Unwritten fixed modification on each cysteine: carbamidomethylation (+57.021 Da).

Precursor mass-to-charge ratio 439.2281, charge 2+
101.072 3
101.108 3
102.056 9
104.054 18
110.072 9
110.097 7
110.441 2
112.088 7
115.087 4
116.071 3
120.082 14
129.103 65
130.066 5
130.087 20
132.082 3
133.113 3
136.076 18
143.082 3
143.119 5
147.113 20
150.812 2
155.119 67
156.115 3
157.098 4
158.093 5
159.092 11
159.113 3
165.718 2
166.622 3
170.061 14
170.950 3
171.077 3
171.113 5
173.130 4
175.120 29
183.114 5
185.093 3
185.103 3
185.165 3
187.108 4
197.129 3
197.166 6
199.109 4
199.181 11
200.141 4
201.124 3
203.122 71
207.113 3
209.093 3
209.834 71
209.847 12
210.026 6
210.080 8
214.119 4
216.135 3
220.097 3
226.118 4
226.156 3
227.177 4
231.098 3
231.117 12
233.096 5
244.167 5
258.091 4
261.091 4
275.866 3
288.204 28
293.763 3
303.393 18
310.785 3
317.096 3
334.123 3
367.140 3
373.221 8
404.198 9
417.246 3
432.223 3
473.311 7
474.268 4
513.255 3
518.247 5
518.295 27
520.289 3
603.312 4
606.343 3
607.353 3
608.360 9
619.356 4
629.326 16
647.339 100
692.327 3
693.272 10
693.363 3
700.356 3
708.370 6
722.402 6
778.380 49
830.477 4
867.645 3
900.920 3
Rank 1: VMETEIR, 0.95
Modified residues: none; Theoretical neutral mass: 876.4375 Da; Mass error: +4.7 ppm; From protein: Probable elongation factor 1-delta (eEF1delta, Q9VL18); Taxon: Drosophila melanogaster; Order not shown by the fragments: none
What each peak is: 102.056: imm. E; 104.054: imm. M; 112.088: imm. R-NH3; 158.093: y1-NH3; 175.120: y1; 203.122: a2; 231.117: b2; 288.204: y2; 417.246: y3; 518.295: y4; 629.326: y5-H2O; 647.339: y5; 778.380: y6

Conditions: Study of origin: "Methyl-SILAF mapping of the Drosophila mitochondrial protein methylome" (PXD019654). Organism(s): Drosophila melanogaster. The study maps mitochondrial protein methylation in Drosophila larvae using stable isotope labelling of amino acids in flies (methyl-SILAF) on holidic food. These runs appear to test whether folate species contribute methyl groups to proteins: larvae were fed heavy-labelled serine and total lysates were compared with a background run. Proteins were subjected to digestion with trypsin. Precursors were fragmented using HCD.